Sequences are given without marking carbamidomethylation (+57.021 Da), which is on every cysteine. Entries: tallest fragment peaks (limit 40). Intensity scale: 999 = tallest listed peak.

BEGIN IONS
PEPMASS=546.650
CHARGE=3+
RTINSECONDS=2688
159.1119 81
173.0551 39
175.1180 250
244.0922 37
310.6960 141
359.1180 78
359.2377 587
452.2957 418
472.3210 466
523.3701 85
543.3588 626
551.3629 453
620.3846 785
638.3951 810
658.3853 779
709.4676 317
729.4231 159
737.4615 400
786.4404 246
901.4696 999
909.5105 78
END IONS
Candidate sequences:
1. RPVVVSVDGADAIAIR | very high
Modifications: none
Molecular formula: C71H124N22O22
Calculated mass: 1636.9261 Da
Matched intensity: 99%
Cleavages seen: 11 of 15
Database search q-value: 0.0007
Peaks accounted for:
173.0551 int. DG
175.1180 y1
244.0922 int. DGA
310.6960 b6-H2O^2
359.1180 int. DGAD
359.2377 y3
452.2957 b4
472.3210 y4
523.3701 a5
543.3588 y5
551.3629 b5
620.3846 b6-H2O
638.3951 b6
658.3853 y6
709.4676 a7
729.4231 y7
737.4615 b7
786.4404 y8
901.4696 y9
909.5105 b9

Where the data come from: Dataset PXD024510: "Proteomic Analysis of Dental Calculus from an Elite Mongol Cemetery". Sample details: organism: Homo sapiens; material: dental calculus (archaeological); extract: SP3 protein extraction, trypsin digest. Peptides were generated by digestion with trypsin. The instrument was Q Exactive.